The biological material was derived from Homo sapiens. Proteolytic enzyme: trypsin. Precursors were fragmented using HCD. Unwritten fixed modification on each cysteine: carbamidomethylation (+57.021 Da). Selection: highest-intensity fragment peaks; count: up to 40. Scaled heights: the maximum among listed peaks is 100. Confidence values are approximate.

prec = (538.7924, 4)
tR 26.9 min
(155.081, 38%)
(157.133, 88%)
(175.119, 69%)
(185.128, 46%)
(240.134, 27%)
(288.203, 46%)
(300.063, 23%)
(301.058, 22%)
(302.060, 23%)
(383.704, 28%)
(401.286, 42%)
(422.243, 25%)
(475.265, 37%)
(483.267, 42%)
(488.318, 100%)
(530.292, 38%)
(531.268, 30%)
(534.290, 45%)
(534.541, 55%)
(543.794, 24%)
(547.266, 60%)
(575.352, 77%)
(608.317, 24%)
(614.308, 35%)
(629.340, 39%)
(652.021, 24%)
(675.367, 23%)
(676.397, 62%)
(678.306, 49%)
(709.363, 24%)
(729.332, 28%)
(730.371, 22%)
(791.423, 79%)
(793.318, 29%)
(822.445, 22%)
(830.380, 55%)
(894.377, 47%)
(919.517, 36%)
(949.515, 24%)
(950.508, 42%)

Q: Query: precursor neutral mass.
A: 2151.140 Da, obtained as 4 × (m/z − 1.00728).

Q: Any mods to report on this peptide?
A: Nope.

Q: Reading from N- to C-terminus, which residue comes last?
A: Arginine (R).

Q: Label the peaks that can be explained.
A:
157.133,int. AL-28
175.119,y1
185.128,int. AL
288.203,y2
401.286,y3
475.265,b8-18^2
488.318,y4
534.290,precursor-18^4
534.541,precursor-18^4 iso1
543.794,b9-18^2
575.352,y5
608.317,b10-18^2
675.367,y17^3
676.397,y6
709.363,b6-17
730.371,b12-17^2
791.423,y7
822.445,b7-17
919.517,y8
949.515,b8-18
950.508,b8-17

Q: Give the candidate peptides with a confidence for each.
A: QALQRELQHEKDTSSLLR (confident)

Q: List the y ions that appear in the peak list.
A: y1, y2, y3, y4, y5, y6, y7, y8 and y17.

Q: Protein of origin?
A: RUN and FYVE domain-containing protein 1 (RUFY1, Q96T51), residues 559 to 576.